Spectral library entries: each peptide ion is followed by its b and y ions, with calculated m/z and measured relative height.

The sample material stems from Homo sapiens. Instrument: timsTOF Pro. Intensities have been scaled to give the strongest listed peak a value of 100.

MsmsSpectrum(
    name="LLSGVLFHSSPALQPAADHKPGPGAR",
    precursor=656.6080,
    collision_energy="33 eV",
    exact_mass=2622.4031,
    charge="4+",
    mz=[410.233, 554.305, 587.310, 878.958, 791.926, 538.783, 1173.612, 682.399, 835.442, 457.252, 470.297, 1077.564, 1021.022, 651.339, 819.458, 503.265, 1041.573, 934.485, 947.488, 1450.805, 1209.663, 400.230, 1076.560, 1005.522, 743.400, 1155.609],
    y=[100, 73, 66, 62, 52, 51, 51, 51, 47, 41, 41, 33, 32, 31, 29, 29, 29, 25, 25, 21, 21, 17, 14, 13, 4, 4],
    assignment=["y8(2+)", "y6", "y12(2+)", "y18(2+)", "y16(2+)", "y11(2+)", "y12", "y7", "y17(2+)", "y5", "b5", "y21(2+)", "y20(2+)", "y13(2+)", "y8", "y10(2+)", "b10", "y9", "y19(2+)", "b14", "b12", "y4", "y11", "y10", "y15(2+)", "y23(2+)"]
)

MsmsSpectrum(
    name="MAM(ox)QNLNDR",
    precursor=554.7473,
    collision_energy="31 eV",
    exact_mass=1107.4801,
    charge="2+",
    mz=[631.316, 819.349, 404.189, 290.146, 759.374, 705.306, 977.447, 517.273],
    y=[100, 100, 64, 64, 62, 48, 38, 26],
    assignment=["y5", "b7", "y3", "y2", "y6", "b6", "y8", "y4"]
)

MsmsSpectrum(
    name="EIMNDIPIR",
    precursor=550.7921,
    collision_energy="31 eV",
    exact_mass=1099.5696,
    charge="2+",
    mz=[498.340, 613.367, 727.410, 288.203, 385.256, 813.381, 858.450],
    y=[100, 69, 60, 59, 58, 52, 45],
    assignment=["y4", "y5", "y6", "y2", "y3", "b7", "y7"]
)

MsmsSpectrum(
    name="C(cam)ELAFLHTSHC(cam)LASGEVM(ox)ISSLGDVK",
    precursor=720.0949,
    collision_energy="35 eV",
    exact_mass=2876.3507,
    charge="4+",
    mz=[907.403, 483.252, 735.337, 290.081, 530.250, 531.314, 678.795, 403.165, 818.462, 597.308, 965.497, 1064.566, 621.270, 1294.646, 814.371, 618.346, 705.378, 598.779],
    y=[100, 89, 72, 65, 62, 62, 58, 52, 50, 49, 49, 46, 43, 43, 42, 38, 34, 6],
    assignment=["b16(2+)", "y9(2+)", "b12(2+)", "b2", "b9(2+)", "y5", "b11(2+)", "b3", "y8", "y11(2+)", "y9", "y10", "b5", "y24(2+)", "b14(2+)", "y6", "y7", "b10(2+)"]
)

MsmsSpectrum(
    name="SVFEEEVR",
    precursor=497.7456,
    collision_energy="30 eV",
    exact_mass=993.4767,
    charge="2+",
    mz=[808.384, 661.315, 532.273, 274.187, 403.230, 334.176],
    y=[100, 65, 59, 47, 41, 32],
    assignment=["y6", "y5", "y4", "y2", "y3", "b3"]
)

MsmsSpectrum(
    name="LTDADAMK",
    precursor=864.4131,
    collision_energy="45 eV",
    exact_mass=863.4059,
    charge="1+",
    mz=[464.217, 516.230, 650.281, 587.267, 751.329, 718.308, 349.190, 535.254, 401.203],
    y=[100, 100, 79, 77, 61, 57, 55, 54, 28],
    assignment=["y4", "b5", "y6", "b6", "y7", "b7", "y3", "y5", "b4"]
)

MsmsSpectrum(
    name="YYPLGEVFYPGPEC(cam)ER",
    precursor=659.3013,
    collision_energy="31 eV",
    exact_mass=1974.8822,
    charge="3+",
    mz=[844.362, 822.403, 422.685, 690.288, 593.235, 327.134, 374.158, 969.472, 594.292, 723.335, 1132.535, 747.309],
    y=[100, 97, 67, 51, 45, 43, 40, 39, 38, 32, 32, 29],
    assignment=["y7", "b7", "y7(2+)", "y5", "y4", "b2", "y6(2+)", "b8", "b5", "b6", "b9", "y6"]
)

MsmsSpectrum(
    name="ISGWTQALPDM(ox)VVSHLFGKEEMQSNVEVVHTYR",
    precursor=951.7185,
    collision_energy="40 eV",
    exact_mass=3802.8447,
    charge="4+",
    mz=[1002.537, 903.468, 545.272, 675.357, 1116.580, 439.230, 1203.612, 744.367, 444.224, 1083.536, 338.182, 954.504, 1474.208, 258.145, 857.452, 673.330, 774.426],
    y=[100, 95, 93, 90, 75, 74, 70, 56, 55, 55, 51, 49, 49, 48, 44, 35, 34],
    assignment=["y8", "y7", "b5", "y5", "y9", "y3", "y10", "b7", "b4", "y18(2+)", "y2", "b9", "y25(2+)", "b3", "b8", "b6", "y6"]
)